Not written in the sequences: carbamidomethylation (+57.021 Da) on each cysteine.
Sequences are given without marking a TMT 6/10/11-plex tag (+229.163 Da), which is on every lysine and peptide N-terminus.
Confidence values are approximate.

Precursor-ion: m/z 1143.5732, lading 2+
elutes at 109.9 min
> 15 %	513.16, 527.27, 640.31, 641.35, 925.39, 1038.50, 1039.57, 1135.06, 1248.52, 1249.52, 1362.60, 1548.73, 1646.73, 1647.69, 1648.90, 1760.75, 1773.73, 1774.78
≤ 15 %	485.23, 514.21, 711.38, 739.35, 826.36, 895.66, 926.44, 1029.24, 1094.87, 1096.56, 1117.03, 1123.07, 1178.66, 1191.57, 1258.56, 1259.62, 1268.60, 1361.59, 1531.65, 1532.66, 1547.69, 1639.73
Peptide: GPEPESVIGYSGEDLPSAPR
Confidence: 99%
Close rivals: -
Modifications: only the fixed ones | Elemental formula: C97[13C]4H157N24[15N]O35 | Calculated mass: 2285.1378 Da | Cleavages seen: 10 of 19 | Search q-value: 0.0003 | Protein match: Isoform 4 of Neurofascin (NFASC, O94856-4) | Location: 810-829 | Residues the ladder does not order: G1-E3, P4-E5, S11-E13, P16-R20
Peaks accounted for: y5 = 527.27 | y6 = 640.31 | y11 = 1191.57 | y12 = 1248.52 | y13 = 1361.59 | y15 = 1547.69 | y17 = 1773.73 | b3 = 513.16 | b5 = 739.35 | b6 = 826.36 | b7 = 925.39 | b8 = 1038.50 | b10 = 1258.56 | b13 = 1531.65 | b14 = 1646.73 | a3 = 485.23 | a5 = 711.38 | b7 M+1 = 926.44 | y12 M+1 = 1249.52 | b10 M+1 = 1259.62 | b13 M+1 = 1532.66

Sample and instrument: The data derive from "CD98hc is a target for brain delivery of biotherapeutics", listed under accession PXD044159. The origin of the sample is Homo sapiens. The proteins underwent trypsin digestion. Instrument: Orbitrap Fusion; fragmentation: CID. Fragments were measured at unit resolution, so match them within 0.5 m/z.